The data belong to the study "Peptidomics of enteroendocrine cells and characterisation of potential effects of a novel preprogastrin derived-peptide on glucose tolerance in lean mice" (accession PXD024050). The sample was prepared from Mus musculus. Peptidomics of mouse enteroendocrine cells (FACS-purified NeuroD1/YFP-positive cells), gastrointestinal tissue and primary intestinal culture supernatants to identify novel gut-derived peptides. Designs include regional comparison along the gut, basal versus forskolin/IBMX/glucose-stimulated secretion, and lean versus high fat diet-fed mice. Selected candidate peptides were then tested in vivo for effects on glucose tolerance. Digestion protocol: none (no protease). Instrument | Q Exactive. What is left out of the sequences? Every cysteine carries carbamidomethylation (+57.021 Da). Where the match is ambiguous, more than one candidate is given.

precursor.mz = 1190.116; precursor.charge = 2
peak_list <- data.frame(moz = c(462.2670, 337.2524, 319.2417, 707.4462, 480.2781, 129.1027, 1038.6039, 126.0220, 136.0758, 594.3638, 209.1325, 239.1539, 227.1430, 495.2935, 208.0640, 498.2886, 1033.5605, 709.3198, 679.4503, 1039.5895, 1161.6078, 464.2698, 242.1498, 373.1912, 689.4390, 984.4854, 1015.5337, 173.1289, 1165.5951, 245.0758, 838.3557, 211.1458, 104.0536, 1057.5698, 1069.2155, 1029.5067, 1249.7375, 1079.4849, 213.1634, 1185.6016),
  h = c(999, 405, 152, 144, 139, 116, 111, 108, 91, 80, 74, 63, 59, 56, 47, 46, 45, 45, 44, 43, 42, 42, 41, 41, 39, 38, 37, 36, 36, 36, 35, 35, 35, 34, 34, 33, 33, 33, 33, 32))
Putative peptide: LVGPGGLLPAYPIYGYDELQML
Posterior probability: 60%
Precursor neutral mass: 2378.217 Da
Peaks accounted for: immonium M 104.0536, immonium Y 136.0758, b2 213.1634, y3-H2O 373.1912, b7 594.3638, a8 679.4503, b8-H2O 689.4390, b8 707.4462, b11 1038.6039